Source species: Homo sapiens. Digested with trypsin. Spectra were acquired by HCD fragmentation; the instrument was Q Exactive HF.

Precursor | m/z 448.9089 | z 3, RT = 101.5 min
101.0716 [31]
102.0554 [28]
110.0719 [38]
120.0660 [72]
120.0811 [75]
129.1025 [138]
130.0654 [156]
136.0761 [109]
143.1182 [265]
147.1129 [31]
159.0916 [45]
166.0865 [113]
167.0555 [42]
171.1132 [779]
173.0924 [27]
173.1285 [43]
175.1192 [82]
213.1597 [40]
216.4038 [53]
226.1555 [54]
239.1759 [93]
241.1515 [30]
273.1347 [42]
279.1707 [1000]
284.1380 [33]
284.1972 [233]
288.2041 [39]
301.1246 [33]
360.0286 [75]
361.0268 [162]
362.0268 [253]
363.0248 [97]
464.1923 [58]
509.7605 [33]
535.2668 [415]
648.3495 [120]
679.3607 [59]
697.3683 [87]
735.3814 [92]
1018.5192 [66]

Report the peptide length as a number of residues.
11 residues.

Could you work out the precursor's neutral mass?
1343.705 Da, obtained as 3 × (m/z − 1.00728).

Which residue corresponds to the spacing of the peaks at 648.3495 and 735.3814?
The gap amounts to 87.0319; the matching residue is serine (S) at residue mass 87.0320.

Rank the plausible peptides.
TPKPWSLSC(+57.02)LR (firm)

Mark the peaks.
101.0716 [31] [?]
102.0554 [28] [?]
110.0719 [38] [?]
120.0660 [72] [?]
120.0811 [75] [?]
129.1025 [138] [?]
130.0654 [156] [?]
136.0761 [109] [?]
143.1182 [265] [?]
147.1129 [31] [?]
159.0916 [45] [immonium W]
166.0865 [113] [?]
167.0555 [42] [?]
171.1132 [779] [a2]
173.0924 [27] [?]
173.1285 [43] [?]
175.1192 [82] [y1]
213.1597 [40] [?]
216.4038 [53] [?]
226.1555 [54] [?]
239.1759 [93] [?]
241.1515 [30] [?]
273.1347 [42] [?]
279.1707 [1000] [?]
284.1380 [33] [?]
284.1972 [233] [?]
288.2041 [39] [y2]
301.1246 [33] [?]
360.0286 [75] [?]
361.0268 [162] [?]
362.0268 [253] [?]
363.0248 [97] [?]
464.1923 [58] [?]
509.7605 [33] [y8^2]
535.2668 [415] [y4]
648.3495 [120] [y5]
679.3607 [59] [b6-18]
697.3683 [87] [b6]
735.3814 [92] [y6]
1018.5192 [66] [y8]

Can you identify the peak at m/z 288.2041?
Ion: y2. m/z: 288.2041. Corresponds to the last 2 residues (LR), charge 1+.

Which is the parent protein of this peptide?
Rho guanine nucleotide exchange factor 7 (ARHGEF7, Q14155), residues 646 to 656.

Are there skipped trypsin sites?
No site was missed.

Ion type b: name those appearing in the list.
b6.